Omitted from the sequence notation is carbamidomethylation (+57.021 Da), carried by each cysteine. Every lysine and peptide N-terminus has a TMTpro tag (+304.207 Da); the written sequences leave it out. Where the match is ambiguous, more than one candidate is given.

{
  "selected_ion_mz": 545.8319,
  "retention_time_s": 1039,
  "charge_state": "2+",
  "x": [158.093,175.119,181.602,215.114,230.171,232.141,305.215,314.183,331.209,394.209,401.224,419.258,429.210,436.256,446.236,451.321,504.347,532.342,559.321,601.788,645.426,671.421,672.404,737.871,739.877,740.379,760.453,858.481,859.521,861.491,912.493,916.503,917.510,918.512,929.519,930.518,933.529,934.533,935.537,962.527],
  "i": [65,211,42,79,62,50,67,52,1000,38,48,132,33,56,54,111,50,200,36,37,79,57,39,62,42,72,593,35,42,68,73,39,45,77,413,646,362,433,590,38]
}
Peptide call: NIIDVGR
Reliability: 0.99
Mods: only the fixed ones
Calculated mass: 1089.6467 Da
Precursor mass error: +2.3 ppm
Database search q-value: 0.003
Protein: Magnesium-dependent phosphatase 1 (Mdp1, Q9D967)
Residues: 127-133
Protein's organism: Mus musculus
Neutral mass: 1089.649 Da
Order not shown by the fragments: none
Fragment matches: 175.119 y1, 232.141 y2, 331.209 y3, 446.236 y4, 559.321 y5, 672.404 y6, 419.258 b1, 532.342 b2, 645.426 b3, 760.453 b4, 859.521 b5, 158.093 y1-NH3, 215.114 y2-NH3, 314.183 y3-NH3, 429.210 y4-NH3, 504.347 a2, 305.215 whole tag

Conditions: Sample: Mus musculus. The sample: multiplex: pooled TMTpro-16plex channels of mixed experimental conditions. The peptides result from digestion with trypsin. Instrument: Orbitrap Eclipse, HCD.